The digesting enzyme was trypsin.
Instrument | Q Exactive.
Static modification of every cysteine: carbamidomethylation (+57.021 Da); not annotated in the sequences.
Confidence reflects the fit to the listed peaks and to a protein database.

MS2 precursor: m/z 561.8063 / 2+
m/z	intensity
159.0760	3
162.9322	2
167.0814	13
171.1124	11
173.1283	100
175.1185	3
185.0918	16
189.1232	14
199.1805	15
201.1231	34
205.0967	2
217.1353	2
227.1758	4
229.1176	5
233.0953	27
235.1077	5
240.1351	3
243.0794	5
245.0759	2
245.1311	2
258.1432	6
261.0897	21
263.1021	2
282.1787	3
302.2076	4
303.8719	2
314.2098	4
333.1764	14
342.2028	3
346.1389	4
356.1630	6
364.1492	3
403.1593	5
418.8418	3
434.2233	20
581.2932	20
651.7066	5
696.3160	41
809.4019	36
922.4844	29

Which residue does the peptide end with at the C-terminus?
K, lysine.

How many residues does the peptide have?
Number of residues: 10.

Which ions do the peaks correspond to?
159.0760: TG internal, 173.1283: a2, 199.1805: II-CO internal, 201.1231: b2, 227.1758: II internal, 229.1176: ID internal, 235.1077: DF-CO internal, 258.1432: y2-H2O, 263.1021: DF internal, 314.2098: b3, 333.1764: y3, 342.2028: IID internal, 346.1389: DFT-H2O internal, 364.1492: DFT internal, 434.2233: y4, 581.2932: y5, 696.3160: y6, 809.4019: y7, 922.4844: y8

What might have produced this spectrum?
SIIIDFTGEK
Conf.: very strong, 99%

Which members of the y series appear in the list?
y3, y4, y5, y6, y7 and y8.

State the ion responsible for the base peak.
m/z 173.1283 is identified as a2, representing the first 2 residues (SI), charge 1+, minus CO.

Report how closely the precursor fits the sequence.
The calculated m/z comes out at 561.8057, for an error of +1.1 ppm.

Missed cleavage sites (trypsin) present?
No.